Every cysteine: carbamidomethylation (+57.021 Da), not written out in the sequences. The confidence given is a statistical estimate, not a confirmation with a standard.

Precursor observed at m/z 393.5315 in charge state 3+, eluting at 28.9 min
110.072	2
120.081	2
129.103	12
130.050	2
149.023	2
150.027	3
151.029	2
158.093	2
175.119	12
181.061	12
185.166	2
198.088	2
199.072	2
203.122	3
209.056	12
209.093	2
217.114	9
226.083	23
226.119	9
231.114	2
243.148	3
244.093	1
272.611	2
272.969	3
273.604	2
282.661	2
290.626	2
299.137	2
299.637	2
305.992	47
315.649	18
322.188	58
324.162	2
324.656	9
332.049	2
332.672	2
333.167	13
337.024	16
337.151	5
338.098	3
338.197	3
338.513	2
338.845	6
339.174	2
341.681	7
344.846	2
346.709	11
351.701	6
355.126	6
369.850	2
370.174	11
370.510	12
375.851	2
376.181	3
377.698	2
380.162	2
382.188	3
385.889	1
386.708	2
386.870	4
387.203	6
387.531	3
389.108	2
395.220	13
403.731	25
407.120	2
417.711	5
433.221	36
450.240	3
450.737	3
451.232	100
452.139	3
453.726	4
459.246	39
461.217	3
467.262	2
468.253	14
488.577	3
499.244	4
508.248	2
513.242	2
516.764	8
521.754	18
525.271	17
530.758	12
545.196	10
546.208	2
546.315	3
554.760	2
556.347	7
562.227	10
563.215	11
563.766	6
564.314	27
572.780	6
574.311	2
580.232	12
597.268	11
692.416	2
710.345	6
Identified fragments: y1 = 175.119 | y2 = 322.188 | y3 = 451.232 | y3^2 = 226.119 | y4 = 564.314 | y4^2 = 282.661 | y5 = 692.416 | y5^2 = 346.709 | y6^2 = 403.731 | y7^2 = 468.253 | y8^2 = 525.271 | b2 = 244.093 | y1-17 = 158.093 | y3-18 = 433.221 | y3-18^2 = 217.114 | y5-17^2 = 338.197 | y6-17^2 = 395.220 | y7-18^2 = 459.246 | y8-17^2 = 516.764 | b2-18 = 226.083 | b3-18 = 355.126 | b5-18 = 597.268 | b5-18^2 = 299.137 | b6-18 = 710.345 | precursor-18^3 = 387.531 | int. NK = 243.148 | immonium F = 120.081
Rank 1: ENENKIEFR, near certain, 99%
Molecular formula: C50H79N15O18; Precursor mass error: -0.1 ppm; Bond coverage: 8 of 8; Measured neutral mass: 1177.573 Da; Order taken from the database: none

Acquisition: The sample originates from Homo sapiens. Precursor fragmentation: HCD.